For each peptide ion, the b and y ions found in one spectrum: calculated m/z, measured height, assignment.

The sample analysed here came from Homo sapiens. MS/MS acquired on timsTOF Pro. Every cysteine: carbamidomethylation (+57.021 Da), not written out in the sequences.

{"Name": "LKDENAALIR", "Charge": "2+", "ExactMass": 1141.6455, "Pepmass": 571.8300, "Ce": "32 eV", "peak_list": [[288.203,23,"y2"],[357.213,32,"b3"],[401.287,41,"y3"],[472.324,24,"y4"],[486.256,30,"b4"],[543.361,38,"y5"],[657.404,44,"y6"],[742.373,25,"b7"],[786.447,26,"y7"],[901.474,100,"y8"],[1029.569,20,"y9"]]}

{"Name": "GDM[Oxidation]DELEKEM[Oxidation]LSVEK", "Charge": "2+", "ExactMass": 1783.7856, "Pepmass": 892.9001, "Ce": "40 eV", "peak_list": [[462.256,100,"y4"],[575.340,86,"y5"],[677.245,44,"b6"],[722.375,88,"y6"],[979.513,17,"y8"],[1108.555,33,"y9"],[1323.544,60,"b11"]]}

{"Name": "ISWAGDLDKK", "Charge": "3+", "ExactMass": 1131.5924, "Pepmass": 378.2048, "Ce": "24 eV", "peak_list": [[275.208,66,"y2"],[387.203,39,"b3"],[390.235,29,"y3"],[458.240,76,"b4"],[503.319,26,"y4"],[618.346,61,"y5"],[675.367,90,"y6"],[746.404,100,"y7"],[932.484,49,"y8"]]}

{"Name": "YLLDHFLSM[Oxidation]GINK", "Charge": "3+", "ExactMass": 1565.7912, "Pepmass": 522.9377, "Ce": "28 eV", "peak_list": [[261.156,31,"y2"],[277.155,13,"b2"],[431.261,17,"y4"],[505.266,30,"b4"],[531.774,81,"y9(2+)"],[578.297,70,"y5"],[589.287,99,"y10(2+)"],[642.325,13,"b5"],[645.829,87,"y11(2+)"],[665.329,100,"y6"],[702.371,88,"y12(2+)"],[778.413,79,"y7"],[789.393,49,"b6"],[925.481,13,"y8"],[989.509,17,"b8"]]}

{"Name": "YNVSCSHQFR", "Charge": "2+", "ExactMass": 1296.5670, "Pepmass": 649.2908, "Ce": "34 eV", "peak_list": [[278.114,100,"b2"],[322.187,44,"y2"],[377.182,64,"b3"],[450.246,22,"y3"],[464.214,20,"b4"],[587.305,38,"y4"],[624.245,35,"b5"],[674.337,42,"y5"],[711.277,25,"b6"],[834.368,77,"y6"],[848.336,30,"b7"],[921.400,85,"y7"],[976.394,22,"b8"],[1020.468,21,"y8"],[1123.463,9,"b9"],[1134.511,11,"y9"]]}

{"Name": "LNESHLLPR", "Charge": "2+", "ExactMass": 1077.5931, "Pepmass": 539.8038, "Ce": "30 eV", "peak_list": [[228.134,9,"b2"],[272.172,1,"y2"],[385.256,26,"y3"],[498.340,100,"y4"],[581.268,78,"b5"],[694.352,36,"b6"],[722.431,2,"y6"],[851.473,4,"y7"],[904.489,5,"b8"]]}

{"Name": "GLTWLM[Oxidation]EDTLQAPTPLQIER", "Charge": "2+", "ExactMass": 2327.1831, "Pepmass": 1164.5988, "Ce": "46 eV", "peak_list": [[304.162,51,"y2"],[417.246,58,"y3"],[458.240,54,"b4"],[545.304,46,"y4"],[571.324,39,"b5"],[658.388,10,"y5"],[718.359,30,"b6"],[755.441,57,"y6"],[847.402,44,"b7"],[856.489,31,"y7"],[953.541,61,"y8"],[962.429,16,"b8"],[1024.579,100,"y9"],[1063.476,30,"b9"],[1152.637,15,"y10"],[1176.561,30,"b10"],[1265.721,32,"y11"],[1304.619,45,"b11"],[1366.769,22,"y12"],[1375.656,35,"b12"],[1481.796,39,"y13"],[1610.838,28,"y14"]]}

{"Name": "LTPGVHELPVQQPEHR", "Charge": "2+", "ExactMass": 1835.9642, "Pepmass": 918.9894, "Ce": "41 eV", "peak_list": [[312.178,81,"y2"],[468.282,51,"b5"],[605.341,18,"b6"],[666.332,24,"y5"],[734.383,100,"b7"],[794.390,52,"y6"],[847.467,27,"b8"],[990.512,51,"y8"],[1103.596,32,"y9"],[1232.638,42,"y10"],[1299.706,48,"b12"],[1369.697,58,"y11"]]}

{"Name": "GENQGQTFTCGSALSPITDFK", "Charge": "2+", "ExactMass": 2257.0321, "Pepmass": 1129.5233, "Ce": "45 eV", "peak_list": [[294.181,48,"y2"],[301.114,81,"b3"],[409.208,100,"y3"],[429.173,25,"b4"],[486.194,65,"b5"],[510.256,32,"y4"],[614.253,25,"b6"],[715.301,23,"b7"],[720.393,88,"y6"],[807.425,62,"y7"],[862.369,76,"b8"],[920.509,12,"y8"],[991.546,52,"y9"],[1123.447,48,"b10"],[1135.599,46,"y11"],[1295.630,10,"y12"],[1338.538,24,"b13"],[1396.678,83,"y13"],[1538.654,22,"b15"]]}

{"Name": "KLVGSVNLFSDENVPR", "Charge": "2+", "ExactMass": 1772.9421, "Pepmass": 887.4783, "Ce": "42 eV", "peak_list": [[242.186,58,"b2"],[272.172,96,"y2"],[341.255,62,"b3"],[398.276,66,"b4"],[485.283,48,"y4"],[485.308,100,"b5"],[584.377,49,"b6"],[614.326,40,"y5"],[698.420,42,"b7"],[729.353,39,"y6"],[811.504,37,"b8"],[816.385,61,"y7"],[958.572,74,"b9"],[963.453,64,"y8"],[1045.604,36,"b10"],[1076.537,11,"y9"],[1190.580,9,"y10"],[1289.674,21,"b12"],[1376.680,31,"y12"],[1433.702,21,"y13"],[1532.770,25,"y14"]]}

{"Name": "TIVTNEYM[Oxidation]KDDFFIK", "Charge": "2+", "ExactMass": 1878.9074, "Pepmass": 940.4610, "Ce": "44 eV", "peak_list": [[215.139,68,"b2"],[260.197,62,"y2"],[314.207,88,"b3"],[407.265,58,"y3"],[415.255,86,"b4"],[529.298,90,"b5"],[554.334,66,"y4"],[658.341,73,"b6"],[669.361,48,"y5"],[784.388,62,"y6"],[821.404,14,"b7"],[912.483,31,"y7"],[968.439,51,"b8"],[1059.518,50,"y8"],[1222.581,100,"y9"],[1326.588,24,"b11"],[1351.624,50,"y10"],[1465.667,44,"y11"],[1566.714,25,"y12"]]}